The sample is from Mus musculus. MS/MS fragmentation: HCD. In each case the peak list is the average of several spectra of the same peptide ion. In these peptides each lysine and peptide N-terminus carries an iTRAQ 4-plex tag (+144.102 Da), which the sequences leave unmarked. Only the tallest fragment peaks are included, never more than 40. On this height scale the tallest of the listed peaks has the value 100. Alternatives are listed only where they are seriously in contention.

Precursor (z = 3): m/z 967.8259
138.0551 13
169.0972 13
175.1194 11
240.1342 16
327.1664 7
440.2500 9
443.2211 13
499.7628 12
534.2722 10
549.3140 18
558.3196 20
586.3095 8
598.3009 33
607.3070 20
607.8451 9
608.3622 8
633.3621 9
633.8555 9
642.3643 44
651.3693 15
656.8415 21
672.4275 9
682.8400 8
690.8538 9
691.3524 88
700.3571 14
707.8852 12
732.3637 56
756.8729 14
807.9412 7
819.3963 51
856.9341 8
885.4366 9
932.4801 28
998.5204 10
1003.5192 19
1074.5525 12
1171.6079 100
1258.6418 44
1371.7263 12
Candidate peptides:
1. KSS[Phospho]VDLSQVSMLSPAALSPASSSQR (55%)
2. KS[Phospho]SVDLSQVSMLSPAALSPASSSQR (45%)
Positional isomers that this scan does not fully resolve.
Species: Mus musculus
Peak annotations (best match):
138.0551 13 none
169.0972 13 int. PA
175.1194 11 y1
240.1342 16 int. PAA
327.1664 7 b3-H2O^2
440.2500 9 int. PAALS
443.2211 13 b5^2
499.7628 12 b6^2
534.2722 10 b7-H2O^2
549.3140 18 none
558.3196 20 b8-H3PO4^2
586.3095 8 y12^2
598.3009 33 b8-H2O^2
607.3070 20 b8^2
607.8451 9 none
608.3622 8 none
633.3621 9 none
633.8555 9 none
642.3643 44 none
651.3693 15 b10-H3PO4^2
656.8415 21 b9^2
672.4275 9 b4-H3PO4
682.8400 8 none
690.8538 9 none
691.3524 88 b10-H2O^2
700.3571 14 b10^2
707.8852 12 none
732.3637 56 y7
756.8729 14 b11-H2O^2
807.9412 7 none
819.3963 51 y8
856.9341 8 b13-H2O^2
885.4366 9 b5
932.4801 28 y9
998.5204 10 b6
1003.5192 19 y10
1074.5525 12 y11
1171.6079 100 y12
1258.6418 44 y13
1371.7263 12 y14